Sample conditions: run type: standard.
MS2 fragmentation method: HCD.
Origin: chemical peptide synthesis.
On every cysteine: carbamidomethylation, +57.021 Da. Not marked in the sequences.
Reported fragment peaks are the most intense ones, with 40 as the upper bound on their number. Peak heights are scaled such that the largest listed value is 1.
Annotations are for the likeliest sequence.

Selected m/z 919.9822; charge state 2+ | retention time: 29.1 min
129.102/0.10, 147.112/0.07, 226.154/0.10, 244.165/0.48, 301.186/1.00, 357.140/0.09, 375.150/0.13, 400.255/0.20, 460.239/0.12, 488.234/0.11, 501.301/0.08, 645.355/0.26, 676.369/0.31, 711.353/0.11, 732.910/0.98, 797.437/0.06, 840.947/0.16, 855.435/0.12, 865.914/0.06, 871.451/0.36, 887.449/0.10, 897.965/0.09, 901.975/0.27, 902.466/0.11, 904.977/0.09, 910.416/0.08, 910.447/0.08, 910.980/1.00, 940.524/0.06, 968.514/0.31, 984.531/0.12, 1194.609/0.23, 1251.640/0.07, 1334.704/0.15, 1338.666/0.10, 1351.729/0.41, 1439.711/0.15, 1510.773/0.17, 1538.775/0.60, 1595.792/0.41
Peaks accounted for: y1-H2O = 129.102, y1 = 147.112, y2-H2O = 226.154, y2 = 244.165, y3 = 301.186, b4-H2O = 357.140, b4 = 375.150, y4 = 400.255, a5 = 460.239, b5 = 488.234, y5 = 501.301, y7 = 645.355, y13++ = 676.369, b14-H2O++ = 711.353, y14++ = 732.910, y15++ = 797.437, y16++ = 840.947, b8 = 855.435, y9 = 871.451, precursor-H2O++ = 910.980, a9 = 940.524, b9 = 968.514, y10 = 984.531, b11 = 1194.609, b12 = 1251.640, y13-NH3 = 1334.704, b13 = 1338.666, y13 = 1351.729, b14 = 1439.711, a15 = 1510.773, b15 = 1538.775, b16 = 1595.792
Hits:
- ASSELPNRLPEGSTVGPK 99%
Modifications: none | Precursor mass error: -1.9 ppm | Measured neutral mass: 1837.950 Da | Residues the ladder does not order: A1-S2, P6-R8, P10-E11